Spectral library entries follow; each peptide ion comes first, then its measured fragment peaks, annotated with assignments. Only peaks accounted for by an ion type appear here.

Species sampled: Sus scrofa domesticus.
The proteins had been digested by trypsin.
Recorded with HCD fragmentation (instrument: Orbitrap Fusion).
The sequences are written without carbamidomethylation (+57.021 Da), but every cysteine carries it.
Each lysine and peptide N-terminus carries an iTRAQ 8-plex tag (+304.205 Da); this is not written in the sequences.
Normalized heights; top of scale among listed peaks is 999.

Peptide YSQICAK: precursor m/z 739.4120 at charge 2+
136.076(364) "imm. Y"
440.279(400) "a1"
451.313(999) "y1"
468.271(687) "b1"
522.352(342) "y2"
682.386(477) "y3"
683.365(597) "b3"
1010.557(323) "y6"
Estimated probability: 0.99

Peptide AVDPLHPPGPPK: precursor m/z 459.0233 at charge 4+
110.072(553) "imm. H"
155.082(99) "int(PG)"
195.113(201) "int(PP)"
235.119(94) "int(HP)"
252.134(674) "int(PPG)"
274.687(91) "y2++"
323.213(148) "y3++"
348.203(216) "int(PLH)"
348.250(87) "a1"
376.245(999) "b1"
448.777(235) "y6++"
451.314(386) "y1"
469.272(141) "b6++"
475.314(218) "b2"
548.366(663) "y2"
590.341(704) "b3"
594.836(124) "b9++"
599.330(151) "int(PLHPPG)"
645.421(95) "y3"
687.394(86) "b4"
702.441(140) "y4"
772.484(91) "a5"
799.491(114) "y5"
800.479(357) "b5"
896.546(154) "y6"
909.541(104) "a6"
937.537(153) "b6"
Estimated probability: 0.99

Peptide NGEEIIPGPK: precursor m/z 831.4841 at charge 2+
419.250(270) "b1"
451.314(223) "y1"
476.273(108) "b2"
548.368(268) "y2"
702.441(999) "y4"
717.332(77) "b4-NH3"
734.357(717) "b4"
815.519(79) "y5"
819.448(154) "a5"
847.442(775) "b5"
932.529(84) "a6"
960.527(566) "b6"
Estimated probability: 0.99

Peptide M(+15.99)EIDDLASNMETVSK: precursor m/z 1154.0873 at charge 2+
451.314(867) "y1"
452.241(282) "b1"
517.292(466) "b2-CH4SO"
538.345(755) "y2"
581.287(362) "b2"
630.370(272) "b3-CH4SO"
637.416(327) "y3"
738.464(245) "y4"
745.404(405) "b4-CH4SO"
860.420(999) "b5-CH4SO"
924.429(481) "b5"
973.504(366) "b6-CH4SO"
1199.628(378) "y8"
1270.655(221) "y9"
Estimated probability: 0.99